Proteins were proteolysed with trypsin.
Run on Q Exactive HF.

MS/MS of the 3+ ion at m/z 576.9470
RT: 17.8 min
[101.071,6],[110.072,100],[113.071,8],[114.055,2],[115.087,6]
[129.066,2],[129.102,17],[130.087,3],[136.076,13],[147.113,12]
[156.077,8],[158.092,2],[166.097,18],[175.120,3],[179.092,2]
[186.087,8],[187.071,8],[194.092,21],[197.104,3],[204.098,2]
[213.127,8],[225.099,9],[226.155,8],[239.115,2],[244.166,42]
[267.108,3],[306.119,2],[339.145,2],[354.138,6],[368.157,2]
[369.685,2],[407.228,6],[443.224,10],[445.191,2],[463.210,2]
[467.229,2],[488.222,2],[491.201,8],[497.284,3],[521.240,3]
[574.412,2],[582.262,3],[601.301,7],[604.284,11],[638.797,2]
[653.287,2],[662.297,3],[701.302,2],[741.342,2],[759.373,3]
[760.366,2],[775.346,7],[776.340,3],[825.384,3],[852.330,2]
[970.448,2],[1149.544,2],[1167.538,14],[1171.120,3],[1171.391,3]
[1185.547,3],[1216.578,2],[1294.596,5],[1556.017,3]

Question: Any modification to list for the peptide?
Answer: No, none to report.

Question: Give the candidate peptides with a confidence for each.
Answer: HSEHIHTQAGSHYPK
Certainty: secure

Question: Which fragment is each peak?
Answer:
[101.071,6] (immonium Q),[110.072,100] (immonium H),[113.071,8] (?),[114.055,2] (?),[115.087,6] (?)
[129.066,2] (internal-AG),[129.102,17] (y1-H2O),[130.087,3] (y1-NH3),[136.076,13] (immonium Y),[147.113,12] (y1)
[156.077,8] (?),[158.092,2] (?),[166.097,18] (?),[175.120,3] (?),[179.092,2] (?)
[186.087,8] (?),[187.071,8] (?),[194.092,21] (?),[197.104,3] (a2),[204.098,2] (?)
[213.127,8] (?),[225.099,9] (b2),[226.155,8] (y2-H2O),[239.115,2] (internal-HT),[244.166,42] (y2)
[267.108,3] (internal-EH),[306.119,2] (?),[339.145,2] (?),[354.138,6] (b3),[368.157,2] (?)
[369.685,2] (?),[407.228,6] (y3),[443.224,10] (?),[445.191,2] (?),[463.210,2] (?)
[467.229,2] (?),[488.222,2] (?),[491.201,8] (b4),[497.284,3] (?),[521.240,3] (b9 2+)
[574.412,2] (?),[582.262,3] (?),[601.301,7] (?),[604.284,11] (b5),[638.797,2] (?)
[653.287,2] (b12-NH3 2+),[662.297,3] (?),[701.302,2] (?),[741.342,2] (b6),[759.373,3] (y7)
[760.366,2] (?),[775.346,7] (?),[776.340,3] (?),[825.384,3] (?),[852.330,2] (?)
[970.448,2] (b8),[1149.544,2] (?),[1167.538,14] (b11-H2O),[1171.120,3] (?),[1171.391,3] (?)
[1185.547,3] (b11),[1216.578,2] (?),[1294.596,5] (?),[1556.017,3] (?)

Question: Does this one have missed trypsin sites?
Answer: There are none.

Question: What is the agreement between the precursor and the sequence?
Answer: From the calculated m/z, 576.9449, an error of +3.7 ppm follows.